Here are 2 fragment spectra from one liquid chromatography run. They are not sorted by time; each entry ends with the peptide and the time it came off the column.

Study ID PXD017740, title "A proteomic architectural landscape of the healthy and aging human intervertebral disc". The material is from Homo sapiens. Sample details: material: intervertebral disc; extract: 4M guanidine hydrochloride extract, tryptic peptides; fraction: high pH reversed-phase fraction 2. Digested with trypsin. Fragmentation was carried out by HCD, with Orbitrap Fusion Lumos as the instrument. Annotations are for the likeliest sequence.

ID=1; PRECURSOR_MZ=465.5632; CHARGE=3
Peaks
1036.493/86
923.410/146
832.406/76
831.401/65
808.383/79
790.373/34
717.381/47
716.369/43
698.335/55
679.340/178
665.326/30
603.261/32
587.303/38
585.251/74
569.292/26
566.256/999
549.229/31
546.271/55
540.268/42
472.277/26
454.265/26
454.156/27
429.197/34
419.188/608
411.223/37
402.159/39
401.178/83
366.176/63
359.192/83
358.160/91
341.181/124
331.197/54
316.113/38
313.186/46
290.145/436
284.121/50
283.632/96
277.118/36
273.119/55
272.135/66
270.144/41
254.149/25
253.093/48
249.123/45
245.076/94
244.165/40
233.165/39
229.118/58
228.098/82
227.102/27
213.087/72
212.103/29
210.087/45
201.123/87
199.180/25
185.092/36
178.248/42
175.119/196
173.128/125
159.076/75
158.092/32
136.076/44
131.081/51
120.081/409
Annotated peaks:
mz,ion
120.08,F immonium
131.08,a2
158.09,y1-NH3
159.08,b2
173.13,int. SI-CO
175.12,y1
201.12,int. SI
228.10,b3-H2O
229.12,int. ID
245.08,int. DE
249.12,int. FQ(+0.98)-CO
272.14,y2-H2O
273.12,y2-NH3
277.12,int. FQ(+0.98)
283.63,y4^2
290.15,y2
331.20,a4
341.18,b4-H2O
358.16,int. IDE
359.19,b4
401.18,y3-H2O
402.16,y3-NH3
419.19,y3
454.27,b5-H2O
472.28,b5
549.23,y4-NH3
566.26,y4
569.29,b6-H2O
587.30,b6
679.34,y5
698.34,b7-H2O
790.37,y6-H2O
808.38,y6
923.41,y7
1036.49,y8
Matches: {"ASSIIDELFQ(+0.98)DR": "99%"}
RT (min): 132.0

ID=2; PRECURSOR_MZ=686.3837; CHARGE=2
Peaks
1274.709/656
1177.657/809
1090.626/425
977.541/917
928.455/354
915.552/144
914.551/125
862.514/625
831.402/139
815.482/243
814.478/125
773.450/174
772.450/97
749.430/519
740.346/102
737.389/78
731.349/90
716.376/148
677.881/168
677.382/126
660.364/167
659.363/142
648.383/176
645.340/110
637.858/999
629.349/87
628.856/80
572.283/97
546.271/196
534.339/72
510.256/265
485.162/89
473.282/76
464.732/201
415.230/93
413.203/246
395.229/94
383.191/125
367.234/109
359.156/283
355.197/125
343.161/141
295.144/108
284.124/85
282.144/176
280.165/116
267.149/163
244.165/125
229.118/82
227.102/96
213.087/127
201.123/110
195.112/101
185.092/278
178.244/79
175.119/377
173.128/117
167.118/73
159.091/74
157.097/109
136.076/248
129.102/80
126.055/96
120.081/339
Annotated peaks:
mz,ion
120.08,F immonium
157.10,int. PS-CO
167.12,a2
173.13,int. SI-CO
175.12,y1
185.09,int. PS
195.11,b2
201.12,int. SI
229.12,int. ID
282.14,b3
367.23,a4
395.23,b4
413.20,int. PSID
510.26,b5
534.34,y4
628.86,y11-H2O^2
629.35,y11-NH3^2
637.86,y11^2
648.38,y5
677.38,parent-H2O^2
677.88,parent-H2O^2+i
749.43,y6
862.51,y7
977.54,y8
1090.63,y9
1177.66,y10
1274.71,y11
Matches: {"PPSIDLTNFLVR": "99%"}
RT (min): 135.5